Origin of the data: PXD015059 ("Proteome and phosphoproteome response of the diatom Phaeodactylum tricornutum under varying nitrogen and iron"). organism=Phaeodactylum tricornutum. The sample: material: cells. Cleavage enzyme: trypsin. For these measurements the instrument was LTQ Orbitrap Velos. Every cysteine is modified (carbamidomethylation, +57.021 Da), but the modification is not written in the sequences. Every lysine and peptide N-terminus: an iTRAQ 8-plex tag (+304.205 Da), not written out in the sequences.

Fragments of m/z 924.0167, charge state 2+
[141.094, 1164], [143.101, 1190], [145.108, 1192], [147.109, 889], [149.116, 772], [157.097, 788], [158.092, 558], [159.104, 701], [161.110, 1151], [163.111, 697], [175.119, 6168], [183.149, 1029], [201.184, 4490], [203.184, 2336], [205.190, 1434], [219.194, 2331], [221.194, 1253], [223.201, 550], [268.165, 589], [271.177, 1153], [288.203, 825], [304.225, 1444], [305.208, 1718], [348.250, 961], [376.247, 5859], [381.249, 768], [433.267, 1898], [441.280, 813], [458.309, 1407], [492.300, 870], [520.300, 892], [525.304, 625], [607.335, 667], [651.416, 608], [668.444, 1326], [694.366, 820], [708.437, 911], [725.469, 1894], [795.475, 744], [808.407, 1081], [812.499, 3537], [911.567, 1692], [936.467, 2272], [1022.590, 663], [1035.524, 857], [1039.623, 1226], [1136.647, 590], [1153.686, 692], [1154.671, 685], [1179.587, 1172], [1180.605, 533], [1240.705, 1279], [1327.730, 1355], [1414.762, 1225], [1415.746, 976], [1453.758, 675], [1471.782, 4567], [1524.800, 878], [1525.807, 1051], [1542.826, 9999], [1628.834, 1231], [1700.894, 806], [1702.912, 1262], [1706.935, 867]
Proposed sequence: AGSSSNQVSGPIGLIR
Confidence: 0.99
Not ruled out: none close
Mods: only the fixed ones | Precursor error: -1.5 ppm | Matched intensity: 54% | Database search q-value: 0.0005 | Order not shown by the fragments: P11-I12, G13-L14
Assigned peaks:
y1+ 175.119
y2+ 288.203
y4+ 458.309
y6+ 668.444
y7+ 725.469
y8+ 812.499
y9+ 911.567
y10+ 1039.623
y12+ 1240.705
y13+ 1327.730
y14+ 1414.762
y15+ 1471.782
b1+ 376.247
b2+ 433.267
b3+ 520.300
b4+ 607.335
b5+ 694.366
b6+ 808.407
b7+ 936.467
b8+ 1035.524
b10+ 1179.587
y1-NH3+ 158.092
y2-NH3+ 271.177
y4-NH3+ 441.280
y6-NH3+ 651.416
y7-NH3+ 708.437
y8-NH3+ 795.475
y10-NH3+ 1022.590
y11-NH3+ 1136.647
y15-H2O+ 1453.758
a1+ 348.250
a3+ 492.300
int GPI 268.165
int PIGL 381.249